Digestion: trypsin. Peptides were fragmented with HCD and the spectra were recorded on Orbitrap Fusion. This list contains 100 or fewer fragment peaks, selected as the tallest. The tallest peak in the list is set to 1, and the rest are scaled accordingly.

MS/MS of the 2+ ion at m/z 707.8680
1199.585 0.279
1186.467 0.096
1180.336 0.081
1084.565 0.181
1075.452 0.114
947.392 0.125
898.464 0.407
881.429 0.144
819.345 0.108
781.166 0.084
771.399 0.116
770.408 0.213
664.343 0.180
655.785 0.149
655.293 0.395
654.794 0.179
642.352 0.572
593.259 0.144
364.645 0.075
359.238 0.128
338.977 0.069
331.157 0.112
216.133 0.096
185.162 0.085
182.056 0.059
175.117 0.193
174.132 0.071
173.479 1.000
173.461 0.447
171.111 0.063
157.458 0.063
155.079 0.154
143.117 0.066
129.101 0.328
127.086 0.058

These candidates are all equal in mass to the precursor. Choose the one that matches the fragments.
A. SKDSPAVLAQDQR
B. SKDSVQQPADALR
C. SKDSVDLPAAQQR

Pick B, SKDSVQQPADALR. Matched b and y ions by option: 6 for A, 10 for B and 7 for C.

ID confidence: 99%
Peak labels:
175.117: y1
359.238: y3
642.352: y6
770.408: y7
898.464: y8
1084.565: y10
1199.585: y11
664.343: y12^2
216.133: b2
331.157: b3
881.429: y8-NH3